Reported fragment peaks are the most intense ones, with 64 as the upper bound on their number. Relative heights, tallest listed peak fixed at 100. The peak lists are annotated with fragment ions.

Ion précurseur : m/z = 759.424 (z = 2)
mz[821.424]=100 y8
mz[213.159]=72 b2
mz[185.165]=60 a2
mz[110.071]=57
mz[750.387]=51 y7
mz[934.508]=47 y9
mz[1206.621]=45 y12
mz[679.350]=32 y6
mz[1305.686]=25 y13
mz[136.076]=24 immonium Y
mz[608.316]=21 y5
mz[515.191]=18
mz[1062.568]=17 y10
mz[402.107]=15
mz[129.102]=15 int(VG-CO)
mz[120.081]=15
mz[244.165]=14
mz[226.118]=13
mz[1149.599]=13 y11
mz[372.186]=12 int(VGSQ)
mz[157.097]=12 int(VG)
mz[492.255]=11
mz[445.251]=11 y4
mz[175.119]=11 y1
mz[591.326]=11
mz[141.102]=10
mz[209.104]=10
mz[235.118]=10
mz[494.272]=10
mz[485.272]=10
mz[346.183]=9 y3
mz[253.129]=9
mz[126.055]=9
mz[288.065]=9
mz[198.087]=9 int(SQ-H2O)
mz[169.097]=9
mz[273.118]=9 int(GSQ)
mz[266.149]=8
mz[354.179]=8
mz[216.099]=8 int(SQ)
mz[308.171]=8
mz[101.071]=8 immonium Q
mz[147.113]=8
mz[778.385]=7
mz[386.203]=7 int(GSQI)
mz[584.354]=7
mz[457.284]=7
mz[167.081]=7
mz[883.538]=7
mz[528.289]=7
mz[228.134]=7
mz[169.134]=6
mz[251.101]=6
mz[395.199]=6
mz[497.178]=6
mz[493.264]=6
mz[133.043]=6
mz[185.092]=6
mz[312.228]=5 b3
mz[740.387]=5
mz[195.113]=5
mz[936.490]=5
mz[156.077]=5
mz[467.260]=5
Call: LVVGSQIAAAYVNGR
Reliability: near certain
Bond coverage: 12 of 14; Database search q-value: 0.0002; Precursor neutral mass: 1516.833 Da

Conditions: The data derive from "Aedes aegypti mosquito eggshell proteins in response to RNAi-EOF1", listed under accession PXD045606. This sample is of Aedes aegypti aegypti origin. Experimental condition: material: eggshell from mature ovarian follicles; extract: 6 M guanidine hydrochloride extraction, gel band; time: 4 days after blood meal. Proteins were subjected to digestion with trypsin. For these measurements the instrument was Q Exactive Plus.